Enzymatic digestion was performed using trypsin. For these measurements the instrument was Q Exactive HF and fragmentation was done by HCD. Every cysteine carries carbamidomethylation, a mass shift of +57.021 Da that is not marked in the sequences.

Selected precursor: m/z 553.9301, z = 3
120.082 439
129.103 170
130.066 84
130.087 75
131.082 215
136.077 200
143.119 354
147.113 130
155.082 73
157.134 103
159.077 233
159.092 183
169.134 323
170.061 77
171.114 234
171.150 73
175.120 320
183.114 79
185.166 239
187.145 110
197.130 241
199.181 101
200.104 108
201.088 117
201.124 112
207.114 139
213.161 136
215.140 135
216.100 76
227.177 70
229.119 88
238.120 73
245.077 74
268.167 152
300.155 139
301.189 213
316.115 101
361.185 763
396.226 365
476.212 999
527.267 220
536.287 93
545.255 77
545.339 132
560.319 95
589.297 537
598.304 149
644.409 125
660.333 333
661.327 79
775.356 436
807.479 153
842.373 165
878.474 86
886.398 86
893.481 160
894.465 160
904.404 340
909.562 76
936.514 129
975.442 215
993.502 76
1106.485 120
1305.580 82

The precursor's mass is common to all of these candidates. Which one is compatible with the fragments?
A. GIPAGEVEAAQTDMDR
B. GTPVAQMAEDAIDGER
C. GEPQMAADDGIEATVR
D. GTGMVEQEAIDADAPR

B. Ion types: b and y; matched: 4 for A, 11 for B, 1 for C and 3 for D.

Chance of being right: 99%
Ion assignments: 131.082 a_2, 143.119 internal-VA-28, 159.077 b_2, 169.134 internal-PV-28, 171.114 internal-VA, 175.120 y_1, 197.130 internal-PV, 200.104 internal-AQ, 201.088 internal-AE, 201.124 internal-ID-28, 229.119 internal-ID, 238.120 b_3-18, 245.077 internal-ED, 268.167 internal-PVA, 300.155 internal-DAI, 316.115 internal-AED, 361.185 y_3, 396.226 internal-PVAQ, 476.212 y_4, 527.267 internal-PVAQM, 536.287 b_6-18, 589.297 y_5, 598.304 internal-PVAQMA, 660.333 y_6, 775.356 y_7, 886.398 y_8-18, 904.404 y_8, 975.442 y_9, 1106.485 y_10, 1305.580 y_12